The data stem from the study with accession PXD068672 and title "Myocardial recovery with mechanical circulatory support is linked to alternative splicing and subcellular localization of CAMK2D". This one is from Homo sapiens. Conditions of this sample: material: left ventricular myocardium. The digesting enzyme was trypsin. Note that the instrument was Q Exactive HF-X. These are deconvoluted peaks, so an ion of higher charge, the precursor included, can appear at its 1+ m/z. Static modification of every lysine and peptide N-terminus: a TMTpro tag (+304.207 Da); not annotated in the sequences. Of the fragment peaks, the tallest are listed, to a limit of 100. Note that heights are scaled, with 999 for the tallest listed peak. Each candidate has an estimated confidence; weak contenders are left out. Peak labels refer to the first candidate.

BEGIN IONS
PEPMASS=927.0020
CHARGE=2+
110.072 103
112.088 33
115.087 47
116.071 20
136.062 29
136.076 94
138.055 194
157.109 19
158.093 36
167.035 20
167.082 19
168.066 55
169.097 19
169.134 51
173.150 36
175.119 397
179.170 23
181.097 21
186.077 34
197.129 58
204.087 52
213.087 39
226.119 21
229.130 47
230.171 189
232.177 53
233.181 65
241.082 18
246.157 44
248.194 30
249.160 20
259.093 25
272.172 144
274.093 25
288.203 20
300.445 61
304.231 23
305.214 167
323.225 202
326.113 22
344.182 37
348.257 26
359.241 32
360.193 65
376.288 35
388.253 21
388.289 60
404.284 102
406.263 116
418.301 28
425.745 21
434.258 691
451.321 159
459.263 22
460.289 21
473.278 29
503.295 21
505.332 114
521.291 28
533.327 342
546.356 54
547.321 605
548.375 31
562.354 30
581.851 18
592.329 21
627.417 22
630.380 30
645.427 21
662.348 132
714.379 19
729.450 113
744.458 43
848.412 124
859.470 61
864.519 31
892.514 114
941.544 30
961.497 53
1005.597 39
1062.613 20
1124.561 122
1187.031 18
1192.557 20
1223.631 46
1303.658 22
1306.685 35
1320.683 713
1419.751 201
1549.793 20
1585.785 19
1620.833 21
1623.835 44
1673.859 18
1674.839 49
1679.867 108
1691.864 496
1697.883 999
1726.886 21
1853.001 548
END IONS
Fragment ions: y_1 +R (175.119); y_2 +A (246.157); y_3 +I (359.241); y_4 +T (460.289); y_5 +S (547.321); y_6 +D (662.348); y_8 +GE (848.412); y_9 +I (961.497); y_10 +Y (1124.561); y_11 +V (1223.631); y_12 +P (1320.683); y_13 +V (1419.751); b_1 +E (434.258); b_2 +V (533.327); b_3 +P (630.380); b_4 +V (729.450); b_5 +Y (892.514); b_6 +I (1005.597); b_7 +G (1062.613); b_9 +ED (1306.685); y_1-H2O (157.109); y_1-NH3 (158.093); y_2-NH3 (229.130); y_12-NH3 (1303.658); a_1 (406.263); a_2 (505.332); a_5 (864.519); precursor (1853.001); internal VP-CO (169.134); internal VP (197.129); internal PVY (360.193); internal VPVY (459.263); internal PVYI (473.278); immonium R-NH3 (112.088); immonium Y (136.076); whole tag (305.214)
Assignment: EVPVYIGEDSTIAR
Match probability: 0.99
Other candidates: none
Calculated monoisotopic mass: 1851.9903 Da
Precursor mass error: -0.5 ppm
Bonds covered: 13 of 13
Protein match: Synemin (SYNM, O15061)
Residues: 456-469
Measured neutral mass: 1851.989 Da
Order not fixed by the main ion series: none